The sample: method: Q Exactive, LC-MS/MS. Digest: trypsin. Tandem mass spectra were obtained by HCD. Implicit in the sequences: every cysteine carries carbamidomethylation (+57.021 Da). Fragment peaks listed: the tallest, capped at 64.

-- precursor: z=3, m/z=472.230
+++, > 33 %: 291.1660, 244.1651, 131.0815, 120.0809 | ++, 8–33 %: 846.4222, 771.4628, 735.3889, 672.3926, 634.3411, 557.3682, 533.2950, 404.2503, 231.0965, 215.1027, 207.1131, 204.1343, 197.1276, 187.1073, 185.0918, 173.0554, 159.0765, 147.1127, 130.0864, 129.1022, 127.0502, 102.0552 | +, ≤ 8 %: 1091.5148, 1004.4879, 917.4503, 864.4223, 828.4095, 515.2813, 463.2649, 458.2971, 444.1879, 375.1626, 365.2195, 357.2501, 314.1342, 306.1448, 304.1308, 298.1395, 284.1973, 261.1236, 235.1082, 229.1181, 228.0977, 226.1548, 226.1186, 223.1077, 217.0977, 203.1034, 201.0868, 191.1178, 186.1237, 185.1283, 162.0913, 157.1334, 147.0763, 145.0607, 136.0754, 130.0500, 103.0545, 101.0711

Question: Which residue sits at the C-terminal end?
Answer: Lysine [K].

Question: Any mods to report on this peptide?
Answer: No modifications to list.

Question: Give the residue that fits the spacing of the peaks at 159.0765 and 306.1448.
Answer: The difference is 147.0683, which corresponds to phenylalanine (F), residue mass 147.0684.

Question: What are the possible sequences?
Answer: SAFSSAETTELSGK 0.99

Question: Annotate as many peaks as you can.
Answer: 102.0552 imm. E, 120.0809 imm. F, 127.0502 internal-SG-H2O, 129.1022 y1-H2O, 130.0864 y1-NH3, 131.0815 a2, 145.0607 internal-SG, 147.1127 y1, 159.0765 b2, 185.0918 internal-TT-H2O, 186.1237 y2-H2O, 187.1073 y2-NH3, 201.0868 internal-AE, 203.1034 internal-TT, 204.1343 y2, 207.1131 internal-FS-CO, 217.0977 internal-FS-H2O, 231.0965 internal-ET, 235.1082 internal-FS, 291.1660 y3, 306.1448 b3, 375.1626 b4-H2O, 404.2503 y4, 515.2813 y5-H2O, 533.2950 y5, 634.3411 y6, 735.3889 y7, 846.4222 y8-H2O, 917.4503 y9-H2O, 1004.4879 y10-H2O, 1091.5148 y11-H2O

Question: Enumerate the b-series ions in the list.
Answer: b2 and b3.

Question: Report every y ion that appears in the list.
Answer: y1, y2, y3, y4, y5, y6 and y7.

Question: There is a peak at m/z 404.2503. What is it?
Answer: The ion y4 accounts for m/z 404.2503: the last 4 residues (LSGK), charge 1+.